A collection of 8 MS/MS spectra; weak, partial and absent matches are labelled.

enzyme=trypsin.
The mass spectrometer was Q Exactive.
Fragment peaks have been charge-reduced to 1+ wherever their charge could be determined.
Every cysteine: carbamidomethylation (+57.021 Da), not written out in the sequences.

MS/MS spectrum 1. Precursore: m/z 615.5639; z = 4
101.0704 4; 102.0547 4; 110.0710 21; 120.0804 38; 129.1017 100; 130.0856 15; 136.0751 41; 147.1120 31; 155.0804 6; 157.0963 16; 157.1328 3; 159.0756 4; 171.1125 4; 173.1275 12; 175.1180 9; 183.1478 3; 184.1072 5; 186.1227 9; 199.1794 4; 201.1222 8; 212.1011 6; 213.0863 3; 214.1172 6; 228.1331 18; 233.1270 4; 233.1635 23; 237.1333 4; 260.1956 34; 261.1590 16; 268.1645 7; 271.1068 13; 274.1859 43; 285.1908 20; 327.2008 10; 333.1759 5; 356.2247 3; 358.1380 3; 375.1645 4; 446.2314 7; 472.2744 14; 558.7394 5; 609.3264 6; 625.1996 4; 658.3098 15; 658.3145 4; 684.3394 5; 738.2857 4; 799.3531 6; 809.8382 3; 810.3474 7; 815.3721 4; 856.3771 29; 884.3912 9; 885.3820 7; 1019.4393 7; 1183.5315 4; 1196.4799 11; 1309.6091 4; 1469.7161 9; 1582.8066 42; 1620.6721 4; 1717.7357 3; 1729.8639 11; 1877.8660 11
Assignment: GVLNVVHGGKDTVDAICDHPDIK
Reliability: 0.90
Elemental formula: C105H171N31O35S; Precursor error: -0.4 ppm
Peak annotations:
129.10: a(2)
260.20: y(2)
147.11: y(1)
110.07: Imm-H
157.10: b(2)
130.09: y(1)-17
472.27: y(4)
1877.87: y(17)
327.20: int VLN
884.39: y(7)
609.33: y(5)
1183.53: y(10)

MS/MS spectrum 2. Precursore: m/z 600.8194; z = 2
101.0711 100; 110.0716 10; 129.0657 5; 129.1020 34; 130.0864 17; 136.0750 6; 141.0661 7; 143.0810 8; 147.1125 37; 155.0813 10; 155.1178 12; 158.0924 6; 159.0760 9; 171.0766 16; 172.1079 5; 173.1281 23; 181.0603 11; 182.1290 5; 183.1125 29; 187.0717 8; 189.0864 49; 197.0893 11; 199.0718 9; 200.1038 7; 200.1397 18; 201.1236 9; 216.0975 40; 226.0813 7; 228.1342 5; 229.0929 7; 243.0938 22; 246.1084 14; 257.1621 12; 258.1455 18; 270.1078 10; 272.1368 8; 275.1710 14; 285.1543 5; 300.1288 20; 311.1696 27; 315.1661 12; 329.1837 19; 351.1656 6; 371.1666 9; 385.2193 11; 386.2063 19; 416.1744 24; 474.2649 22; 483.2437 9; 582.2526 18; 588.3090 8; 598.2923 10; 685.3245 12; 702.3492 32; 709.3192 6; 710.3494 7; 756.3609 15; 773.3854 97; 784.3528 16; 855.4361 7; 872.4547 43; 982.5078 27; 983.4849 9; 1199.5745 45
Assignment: LSQVANNAQQK
Reliability: 0.99
Elemental formula: C49H85N17O18; Precursor error: -1.3 ppm
Peak annotations:
101.07: Imm-Q
773.39: y(7)
872.45: y(8)
216.10: int SQ
147.11: y(1)
129.10: y(1)-18
702.35: y(6)
183.11: b(2)-18
311.17: b(3)-18
173.13: a(2)
474.26: y(4)
300.13: int ANN
329.18: b(3)
386.21: y(3)-17
200.14: int QV-28
258.15: y(2)-17
130.09: y(1)-17
756.36: y(7)-17
275.17: y(2)
315.17: int SQV
257.16: y(2)-18
685.32: y(6)-17
385.22: y(3)-18
201.12: b(2)
371.17: int ANNA
983.48: y(9)-17
588.31: y(5)
710.35: b(7)-17
200.10: int AQ
855.44: y(8)-17
229.09: int NN
228.13: int QV
172.11: int AQ-28
285.15: int VAN

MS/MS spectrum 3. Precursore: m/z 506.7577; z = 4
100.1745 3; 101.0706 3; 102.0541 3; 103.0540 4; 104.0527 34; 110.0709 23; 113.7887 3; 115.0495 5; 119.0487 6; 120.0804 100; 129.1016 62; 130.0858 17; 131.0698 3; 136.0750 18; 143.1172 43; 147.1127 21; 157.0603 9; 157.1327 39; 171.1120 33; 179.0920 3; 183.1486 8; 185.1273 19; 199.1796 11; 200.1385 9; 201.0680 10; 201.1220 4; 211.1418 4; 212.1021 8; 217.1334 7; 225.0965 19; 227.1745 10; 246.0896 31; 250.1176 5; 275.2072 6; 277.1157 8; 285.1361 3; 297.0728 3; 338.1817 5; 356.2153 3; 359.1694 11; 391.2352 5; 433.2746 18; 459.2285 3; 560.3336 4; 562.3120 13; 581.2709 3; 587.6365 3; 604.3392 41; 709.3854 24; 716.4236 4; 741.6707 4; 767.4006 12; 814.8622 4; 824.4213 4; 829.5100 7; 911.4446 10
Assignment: VALLSHSNFGSSDFESAKK
Reliability: 0.90
Elemental formula: C89H138N24O30; Precursor error: +0.3 ppm
Peak annotations:
120.08: Imm-F
129.10: y(1)-18
143.12: a(2)
157.13: int AL-28
171.11: b(2)
709.39: y(6)
110.07: Imm-H
147.11: y(1)
185.13: int AL
225.10: int SH
433.27: y(4)
130.09: y(1)-17
562.31: y(5)
199.18: int LL-28
227.17: int LL
911.44: y(8)
200.14: int AK
277.12: int FE
275.21: y(2)
338.18: int LSH
201.12: int LS
824.42: y(7)
102.05: Imm-E

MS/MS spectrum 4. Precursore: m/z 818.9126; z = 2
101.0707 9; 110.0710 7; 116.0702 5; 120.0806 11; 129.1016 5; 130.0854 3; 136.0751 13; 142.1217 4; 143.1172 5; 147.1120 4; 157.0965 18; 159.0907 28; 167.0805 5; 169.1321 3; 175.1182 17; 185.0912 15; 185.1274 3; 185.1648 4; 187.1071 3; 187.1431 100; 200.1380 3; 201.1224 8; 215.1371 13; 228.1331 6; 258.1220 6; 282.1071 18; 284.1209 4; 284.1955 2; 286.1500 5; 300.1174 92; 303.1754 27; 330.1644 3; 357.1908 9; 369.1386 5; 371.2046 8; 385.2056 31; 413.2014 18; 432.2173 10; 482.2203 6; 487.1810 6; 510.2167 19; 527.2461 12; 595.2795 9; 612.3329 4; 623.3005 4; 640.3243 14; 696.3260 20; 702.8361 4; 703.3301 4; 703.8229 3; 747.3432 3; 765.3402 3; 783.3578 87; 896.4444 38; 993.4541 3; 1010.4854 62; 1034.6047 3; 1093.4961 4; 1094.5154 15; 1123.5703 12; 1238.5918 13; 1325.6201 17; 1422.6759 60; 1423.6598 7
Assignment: TIPSDINLSTYEQR
Reliability: 0.99
Elemental formula: C70H113N19O26; Precursor error: +0.1 ppm
Peak annotations:
187.14: a(2)
300.12: int PSD
783.36: y(6)
1010.49: y(8)
1422.68: y(12)
896.44: y(7)
303.18: y(2)
696.33: y(5)
413.20: int IPSD
282.11: int PSD-18
157.10: int PS-28
175.12: y(1)
1325.62: y(11)
185.09: int PS
640.32: int PSDINL
136.08: Imm-Y
215.14: b(2)
1238.59: y(10)
527.25: int PSDIN
1123.57: y(9)
432.22: y(3)
101.07: Imm-Q
595.28: y(4)
201.12: int LS
228.13: int IN
167.08: int PS-18
286.15: y(2)-17
703.33: y(12)-17^2
702.84: y(12)-18^2
993.45: y(8)-17
765.34: y(6)-18
200.14: int IN-28
284.20: a(3)

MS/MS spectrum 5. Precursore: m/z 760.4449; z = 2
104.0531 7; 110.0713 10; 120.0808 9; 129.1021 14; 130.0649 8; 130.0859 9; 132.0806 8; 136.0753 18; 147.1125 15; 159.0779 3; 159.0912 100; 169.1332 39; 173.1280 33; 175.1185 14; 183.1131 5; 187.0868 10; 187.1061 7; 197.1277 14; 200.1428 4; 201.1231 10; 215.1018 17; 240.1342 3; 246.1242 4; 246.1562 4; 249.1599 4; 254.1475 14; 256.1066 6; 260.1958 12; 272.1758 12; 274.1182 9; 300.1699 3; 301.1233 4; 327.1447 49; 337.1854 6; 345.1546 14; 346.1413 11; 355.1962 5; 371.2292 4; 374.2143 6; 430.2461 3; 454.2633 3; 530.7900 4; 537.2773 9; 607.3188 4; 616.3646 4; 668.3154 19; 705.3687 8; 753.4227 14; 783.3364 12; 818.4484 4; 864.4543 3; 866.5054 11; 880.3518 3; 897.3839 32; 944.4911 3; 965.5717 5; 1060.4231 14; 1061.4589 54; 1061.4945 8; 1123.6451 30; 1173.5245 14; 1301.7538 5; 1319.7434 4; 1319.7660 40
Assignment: SIPVGTVIHNIELK
Reliability: 0.99
Elemental formula: C69H118N18O20; Precursor error: -1.1 ppm
Peak annotations:
1319.77: y(12)
173.13: a(2)
1123.65: y(10)
147.11: y(1)
129.10: y(1)-18
753.42: y(6)
254.15: int PVG
260.20: y(2)
866.51: y(7)
201.12: b(2)
110.07: Imm-H
130.09: y(1)-17
355.20: int PVGT
1301.75: y(12)-18
183.11: b(2)-18
965.57: y(8)
616.36: y(5)
371.23: y(3)-18
454.26: b(5)

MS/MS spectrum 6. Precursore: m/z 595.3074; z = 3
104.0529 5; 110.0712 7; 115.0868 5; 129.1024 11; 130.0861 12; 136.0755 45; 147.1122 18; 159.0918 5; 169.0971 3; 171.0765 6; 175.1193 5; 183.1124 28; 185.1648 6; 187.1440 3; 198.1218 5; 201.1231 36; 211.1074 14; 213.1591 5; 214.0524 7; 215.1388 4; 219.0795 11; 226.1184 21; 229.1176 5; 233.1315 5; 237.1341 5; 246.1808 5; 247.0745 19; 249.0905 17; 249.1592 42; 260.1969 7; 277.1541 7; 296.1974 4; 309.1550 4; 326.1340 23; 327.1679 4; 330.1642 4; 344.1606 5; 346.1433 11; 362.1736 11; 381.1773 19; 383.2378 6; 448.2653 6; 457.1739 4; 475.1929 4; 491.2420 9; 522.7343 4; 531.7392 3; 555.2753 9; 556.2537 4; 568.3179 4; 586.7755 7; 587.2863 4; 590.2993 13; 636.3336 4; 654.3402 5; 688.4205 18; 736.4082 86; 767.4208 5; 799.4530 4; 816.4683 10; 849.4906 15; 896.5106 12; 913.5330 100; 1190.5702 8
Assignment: EVDMVITM[Oxidation]LPAGQHVK
Reliability: 0.98
Elemental formula: C77H130N20O24S2; Precursor error: -0.3 ppm
Peak annotations:
736.41: y(7)
201.12: a(2)
326.13: b(3)-18
226.12: int PAG
147.11: y(1)
849.49: y(8)
211.11: b(2)-18
590.30: int PAGQHV
130.09: y(1)-17
362.17: int ITM[Oxidation]
346.14: int VDM
129.10: y(1)-18
110.07: Imm-H
383.24: y(3)
104.05: Imm-M
246.18: y(2)
344.16: int ITM[Oxidation]-18
229.12: b(2)
457.17: b(4)-18
568.32: y(5)

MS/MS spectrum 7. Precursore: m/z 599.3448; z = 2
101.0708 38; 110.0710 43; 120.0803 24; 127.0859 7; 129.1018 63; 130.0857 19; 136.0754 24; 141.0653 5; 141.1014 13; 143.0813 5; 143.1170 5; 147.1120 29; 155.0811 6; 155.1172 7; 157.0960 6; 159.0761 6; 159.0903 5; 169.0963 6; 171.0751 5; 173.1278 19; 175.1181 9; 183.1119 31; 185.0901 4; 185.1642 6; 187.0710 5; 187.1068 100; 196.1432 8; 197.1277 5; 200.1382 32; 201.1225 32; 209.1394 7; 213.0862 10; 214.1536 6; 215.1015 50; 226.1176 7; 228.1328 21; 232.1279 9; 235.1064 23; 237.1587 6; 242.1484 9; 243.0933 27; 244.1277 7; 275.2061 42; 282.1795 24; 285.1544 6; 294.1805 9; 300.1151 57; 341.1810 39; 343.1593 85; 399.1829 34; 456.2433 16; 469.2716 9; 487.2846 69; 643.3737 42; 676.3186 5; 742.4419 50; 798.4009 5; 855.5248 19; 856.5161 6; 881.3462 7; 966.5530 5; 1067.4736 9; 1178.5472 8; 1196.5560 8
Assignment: DVQIVGVPDKK
Reliability: 0.99
Elemental formula: C53H92N14O17; Precursor error: -1.2 ppm
Peak annotations:
187.11: a(2)
343.16: b(3)
487.28: y(4)
129.10: y(1)-18
742.44: y(7)
215.10: b(2)
643.37: y(6)
275.21: y(2)
341.18: int PDK
101.07: Imm-Q
200.14: int VQ-28
147.11: y(1)
228.13: int VQ
130.09: y(1)-17
855.52: y(8)
456.24: b(4)
213.09: int PD
242.15: int QI
469.27: y(4)-18
244.13: int DK
214.15: int QI-28
157.10: int VG
197.13: int VP
966.55: y(9)-17
185.09: int PD-28

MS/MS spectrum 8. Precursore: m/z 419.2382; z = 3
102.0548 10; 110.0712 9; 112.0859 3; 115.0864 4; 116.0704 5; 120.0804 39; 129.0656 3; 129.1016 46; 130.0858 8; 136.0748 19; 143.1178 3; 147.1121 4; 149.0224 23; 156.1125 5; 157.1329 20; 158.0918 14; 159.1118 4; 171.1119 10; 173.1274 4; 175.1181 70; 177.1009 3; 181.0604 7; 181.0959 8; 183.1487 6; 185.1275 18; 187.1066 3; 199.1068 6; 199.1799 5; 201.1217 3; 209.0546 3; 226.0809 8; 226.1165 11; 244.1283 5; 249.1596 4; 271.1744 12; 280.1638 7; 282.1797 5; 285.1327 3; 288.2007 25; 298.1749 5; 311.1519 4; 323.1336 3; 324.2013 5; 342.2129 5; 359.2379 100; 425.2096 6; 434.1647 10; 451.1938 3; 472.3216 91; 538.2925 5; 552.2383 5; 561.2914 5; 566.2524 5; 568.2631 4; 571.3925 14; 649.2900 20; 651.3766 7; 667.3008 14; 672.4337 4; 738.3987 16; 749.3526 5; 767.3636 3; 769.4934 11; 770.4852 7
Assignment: ENDKPTVLALR
Reliability: 0.50
Close rivals: ENDKPTVIALR (0.50)
The sequence fits with Ile and with Leu.
Peak annotations for the first candidate:
359.24: y(3)
472.32: y(4)
175.12: y(1)
288.20: y(2)
157.13: int LA-28
185.13: int LA
158.09: y(1)-17
667.30: b(6)-18
571.39: y(5)
271.17: y(2)-17
769.49: y(7)
171.11: int PT-28
102.05: a(1)
181.10: int PT-18
226.08: b(2)-18
280.16: int PTV-18
199.11: int PT
244.13: int DK
298.17: int PTV
342.21: y(3)-17
566.25: b(5)-18
173.13: int TV-28
672.43: y(6)
201.12: int TV
112.09: Imm-R-17
767.36: b(7)-17